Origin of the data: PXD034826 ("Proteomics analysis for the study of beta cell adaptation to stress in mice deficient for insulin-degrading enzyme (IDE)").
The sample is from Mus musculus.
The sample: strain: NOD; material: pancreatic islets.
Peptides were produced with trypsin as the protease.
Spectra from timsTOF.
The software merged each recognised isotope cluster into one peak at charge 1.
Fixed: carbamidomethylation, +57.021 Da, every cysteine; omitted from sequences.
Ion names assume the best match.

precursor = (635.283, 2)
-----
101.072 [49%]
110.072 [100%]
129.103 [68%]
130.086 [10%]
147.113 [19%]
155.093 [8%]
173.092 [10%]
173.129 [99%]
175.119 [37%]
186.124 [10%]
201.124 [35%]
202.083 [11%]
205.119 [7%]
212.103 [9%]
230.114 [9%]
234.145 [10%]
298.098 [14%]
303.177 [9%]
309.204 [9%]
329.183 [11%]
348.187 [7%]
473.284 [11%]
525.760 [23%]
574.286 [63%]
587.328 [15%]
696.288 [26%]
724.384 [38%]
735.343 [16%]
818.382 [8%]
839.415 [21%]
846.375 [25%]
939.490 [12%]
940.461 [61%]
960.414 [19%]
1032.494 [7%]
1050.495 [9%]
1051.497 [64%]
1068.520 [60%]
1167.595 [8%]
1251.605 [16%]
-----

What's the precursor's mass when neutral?
Using (m/z − 1.00728) × 2, the mass is 1268.551 Da.

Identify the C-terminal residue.
The residue is lysine (K).

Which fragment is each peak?
147.113 = y1 +K, 234.145 = y2 +S, 348.187 = y3 +N, 574.286 = y5 +PE, 298.098 = b2 +HC, 696.288 = b6, 129.103 = y1-H2O, 130.086 = y1-NH3, 110.072 = immonium H

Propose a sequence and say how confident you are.
1. HCNNGIPENSK | 99%

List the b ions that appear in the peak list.
b2 and b6.

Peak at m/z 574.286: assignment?
At m/z 574.286 the ion is y5, which denotes the last 5 residues (PENSK), charge 1+.

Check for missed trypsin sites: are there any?
The peptide contains none.

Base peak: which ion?
m/z 110.072 = immonium H; the immonium ion of histidine.